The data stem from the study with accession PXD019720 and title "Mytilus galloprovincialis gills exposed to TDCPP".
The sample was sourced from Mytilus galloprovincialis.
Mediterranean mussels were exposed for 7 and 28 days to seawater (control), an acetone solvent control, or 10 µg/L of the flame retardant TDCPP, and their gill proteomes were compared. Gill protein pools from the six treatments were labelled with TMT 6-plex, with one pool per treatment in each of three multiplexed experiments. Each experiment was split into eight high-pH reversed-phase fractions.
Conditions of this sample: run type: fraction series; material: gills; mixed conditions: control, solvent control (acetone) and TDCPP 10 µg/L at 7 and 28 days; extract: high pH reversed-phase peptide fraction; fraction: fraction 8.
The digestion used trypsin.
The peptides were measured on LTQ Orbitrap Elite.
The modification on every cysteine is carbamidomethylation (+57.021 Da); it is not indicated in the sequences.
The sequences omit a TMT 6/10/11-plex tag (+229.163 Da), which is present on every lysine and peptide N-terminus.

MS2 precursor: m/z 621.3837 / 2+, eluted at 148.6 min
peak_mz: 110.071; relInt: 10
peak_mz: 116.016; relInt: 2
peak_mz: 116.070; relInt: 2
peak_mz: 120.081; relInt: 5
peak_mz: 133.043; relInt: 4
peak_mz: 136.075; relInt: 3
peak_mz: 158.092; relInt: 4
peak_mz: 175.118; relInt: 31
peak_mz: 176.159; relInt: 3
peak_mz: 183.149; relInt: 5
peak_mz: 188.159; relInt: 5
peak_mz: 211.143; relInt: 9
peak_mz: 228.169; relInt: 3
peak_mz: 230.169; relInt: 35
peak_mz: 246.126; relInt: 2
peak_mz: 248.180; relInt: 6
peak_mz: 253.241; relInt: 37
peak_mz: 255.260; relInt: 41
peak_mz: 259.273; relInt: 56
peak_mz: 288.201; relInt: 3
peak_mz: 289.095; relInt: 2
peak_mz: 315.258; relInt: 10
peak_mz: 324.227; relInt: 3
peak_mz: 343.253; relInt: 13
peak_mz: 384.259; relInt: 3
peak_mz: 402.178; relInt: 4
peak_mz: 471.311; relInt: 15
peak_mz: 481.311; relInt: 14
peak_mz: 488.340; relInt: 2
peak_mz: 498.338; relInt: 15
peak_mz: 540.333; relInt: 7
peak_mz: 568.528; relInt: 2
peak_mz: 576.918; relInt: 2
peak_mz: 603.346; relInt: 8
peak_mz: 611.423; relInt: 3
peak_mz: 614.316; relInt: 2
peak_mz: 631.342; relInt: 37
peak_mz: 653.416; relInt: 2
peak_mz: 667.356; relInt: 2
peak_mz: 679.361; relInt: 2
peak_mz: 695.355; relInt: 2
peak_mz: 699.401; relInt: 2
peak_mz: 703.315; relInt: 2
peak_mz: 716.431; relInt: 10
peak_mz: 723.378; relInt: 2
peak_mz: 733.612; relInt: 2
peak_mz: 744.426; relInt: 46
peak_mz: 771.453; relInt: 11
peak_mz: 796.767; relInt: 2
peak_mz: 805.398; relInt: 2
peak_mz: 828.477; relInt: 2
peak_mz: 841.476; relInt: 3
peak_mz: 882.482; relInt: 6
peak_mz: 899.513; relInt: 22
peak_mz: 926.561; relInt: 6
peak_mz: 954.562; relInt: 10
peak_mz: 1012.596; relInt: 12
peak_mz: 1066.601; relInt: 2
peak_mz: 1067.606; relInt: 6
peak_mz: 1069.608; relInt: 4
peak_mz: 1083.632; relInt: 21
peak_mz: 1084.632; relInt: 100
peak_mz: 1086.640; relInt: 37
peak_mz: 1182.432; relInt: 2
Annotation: y1 at 175.118, y2 at 288.201, y4 at 498.338, y5 at 611.423, y6 at 771.453, y7 at 899.513, b1 at 343.253, b2 at 471.311, b3 at 631.342, b4 at 744.426, b5 at 841.476, b6 at 954.562, y1-NH3 at 158.092, y3-NH3 at 384.259, y4-NH3 at 481.311, y7-NH3 at 882.482, b3-NH3 at 614.316, a1 at 315.258, a3 at 603.346, a4 at 716.431, LPL internal at 324.227, QCL internal at 402.178, Imm-C(cam) at 133.043, tag ion at 230.169
Best match: LQCLPLLR, 0.99
Formula: C53[13C]4H101N14[15N]O13S
Precursor error: -0.0 ppm
Bond coverage: 7 of 7
Precursor neutral mass: 1240.753 Da
Order not shown by the fragments: none